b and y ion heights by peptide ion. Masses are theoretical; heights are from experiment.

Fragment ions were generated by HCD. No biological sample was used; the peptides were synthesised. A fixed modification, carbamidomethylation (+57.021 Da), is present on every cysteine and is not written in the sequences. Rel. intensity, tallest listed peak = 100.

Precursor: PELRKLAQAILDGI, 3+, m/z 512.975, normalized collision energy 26
132.10 | 28 <y1>; 189.12 | 32 <y2>; 227.10 | 4 <b2>; 304.15 | 7 <y3>; 417.23 | 1 <y4>; 468.78 | 4 <b8++>;
496.29 | 2 <b4>; 504.30 | 18 <b9++>; 560.85 | 74 <b10++>; 617.39 | 38 <b11++>; 624.38 | 1 <b5>; 674.90 | 72 <b12++>;
703.41 | 100 <b13++>; 737.47 | 1 <b6>; 808.50 | 1 <b7>

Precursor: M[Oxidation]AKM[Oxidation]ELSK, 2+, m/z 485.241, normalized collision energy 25
147.11 | 100 <y1>; 219.08 | 14 <b2>; 234.14 | 57 <y2>; 347.17 | 15 <b3>; 347.23 | 16 <y3>; 476.27 | 44 <y4>;
623.25 | 22 <b5>; 623.31 | 26 <y5>; 736.34 | 30 <b6>; 751.40 | 31 <y6>; 822.44 | 13 <y7>; 823.37 | 24 <b7>

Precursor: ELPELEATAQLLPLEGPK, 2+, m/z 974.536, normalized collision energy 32
243.13 | 9 <b2>; 244.17 | 5 <y2>; 301.19 | 20 <y3>; 340.19 | 40 <b3>; 430.23 | 11 <y4>; 469.23 | 36 <b4>;
543.31 | 2 <y5>; 582.31 | 5 <b5>; 640.37 | 100 <y6>; 711.36 | 4 <b6>; 753.45 | 30 <y7>; 782.39 | 3 <b7>;
853.47 | 8 <y16++>; 866.53 | 21 <y8>; 883.44 | 2 <b8>; 954.48 | 1 <b9>; 994.59 | 19 <y9>; 1065.63 | 29 <y10>;
1082.54 | 2 <b10>; 1166.68 | 29 <y11>; 1195.62 | 1 <b11>; 1237.72 | 28 <y12>; 1366.76 | 20 <y13>; 1479.84 | 10 <y14>;
1608.88 | 3 <y15>; 1705.94 | 3 <y16>

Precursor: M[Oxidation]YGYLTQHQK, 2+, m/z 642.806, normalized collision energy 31
147.11 | 6 <y1>; 275.17 | 16 <y2>; 311.11 | 57 <b2>; 368.13 | 37 <b3>; 377.71 | 1 <y6++>; 412.23 | 33 <y3>;
459.25 | 3 <y7++>; 487.76 | 13 <y8++>; 531.19 | 13 <b4>; 540.29 | 12 <y4>; 569.29 | 8 <y9++>; 641.34 | 54 <y5>;
644.27 | 4 <b5>; 754.42 | 56 <y6>; 873.38 | 3 <b7>; 917.48 | 30 <y7>; 974.51 | 100 <y8>; 1010.44 | 3 <b8>;
1137.57 | 16 <y9>

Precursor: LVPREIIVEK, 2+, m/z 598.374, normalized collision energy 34
147.11 | 33 <y1>; 213.16 | 2 <b2>; 276.16 | 30 <y2>; 298.18 | 2 <b5++>; 310.21 | 1 <b3>; 354.72 | 6 <b6++>;
375.22 | 25 <y3>; 411.27 | 7 <b7++>; 460.80 | 2 <b8++>; 488.31 | 6 <y4>; 595.36 | 56 <b5>; 601.39 | 2 <y5>;
708.44 | 100 <b6>; 821.52 | 85 <b7>; 920.59 | 39 <b8>; 1049.64 | 30 <b9>

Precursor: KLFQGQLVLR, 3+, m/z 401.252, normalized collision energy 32
175.12 | 100 <y1>; 242.19 | 7 <b2>; 288.20 | 56 <y2>; 387.27 | 89 <y3>; 389.25 | 18 <b3>; 500.36 | 77 <y4>;
517.31 | 4 <b4>; 574.33 | 10 <b5>; 628.41 | 5 <y5>; 685.44 | 5 <y6>; 702.39 | 11 <b6>

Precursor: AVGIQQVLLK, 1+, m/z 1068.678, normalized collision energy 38
147.11 | 19 <y1>; 171.11 | 52 <b2>; 228.13 | 100 <b3>; 260.20 | 21 <y2>; 341.22 | 58 <b4>; 373.28 | 25 <y3>;
469.28 | 29 <b5>; 472.35 | 10 <y4>; 597.34 | 26 <b6>; 696.40 | 15 <b7>

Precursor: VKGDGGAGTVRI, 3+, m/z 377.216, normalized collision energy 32
132.10 | 13 <y1>; 228.17 | 4 <b2>; 229.12 | 3 <b5++>; 244.66 | 5 <y4++>; 288.20 | 19 <y2>; 387.27 | 70 <y3>;
488.32 | 37 <y4>; 514.26 | 34 <b6>; 515.79 | 5 <y11++>; 545.34 | 100 <y5>; 585.30 | 5 <b7>; 616.38 | 10 <y6>;
642.32 | 3 <b8>; 673.40 | 3 <y7>; 730.42 | 2 <y8>; 902.47 | 3 <y10>

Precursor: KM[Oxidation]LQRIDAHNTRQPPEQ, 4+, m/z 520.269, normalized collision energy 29
147.08 | 42 <y1>; 370.53 | 2 <b9+++>; 373.17 | 4 <y3>; 408.55 | 3 <b10+++>; 442.23 | 2 <b11+++>; 451.25 | 5 <b7++>;
470.22 | 7 <y4>; 486.77 | 2 <b8++>; 494.26 | 7 <b12+++>; 536.95 | 34 <b13+++>; 555.30 | 6 <b9++>; 563.95 | 3 <y14+++>;
569.30 | 17 <b14+++>; 589.29 | 2 <y10++>; 601.65 | 5 <b15+++>; 612.32 | 2 <b10++>; 644.67 | 100 <b16+++>; 650.66 | 5 <y16+++>;
740.89 | 2 <b12++>; 754.38 | 1 <y6>; 804.92 | 5 <b13++>; 855.43 | 1 <y7>; 901.49 | 2 <b7>

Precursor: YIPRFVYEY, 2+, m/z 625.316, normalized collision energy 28
182.08 | 18 <y1>; 277.15 | 12 <b2>; 311.12 | 2 <y2>; 474.19 | 2 <y3>; 487.24 | 6 <y7++>; 677.38 | 1 <b5>;
776.45 | 9 <b6>; 939.51 | 14 <b7>; 973.48 | 100 <y7>; 1068.55 | 20 <b8>

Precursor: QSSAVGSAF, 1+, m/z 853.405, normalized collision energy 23
216.10 | 5 <b2>; 237.12 | 2 <y2>; 303.13 | 4 <b3>; 324.16 | 2 <y3>; 374.17 | 31 <b4>; 381.18 | 12 <y4>;
473.24 | 100 <b5>; 480.25 | 48 <y5>; 530.26 | 22 <b6>; 551.28 | 16 <y6>; 617.29 | 35 <b7>; 638.31 | 18 <y7>;
688.33 | 74 <b8>; 725.35 | 3 <y8>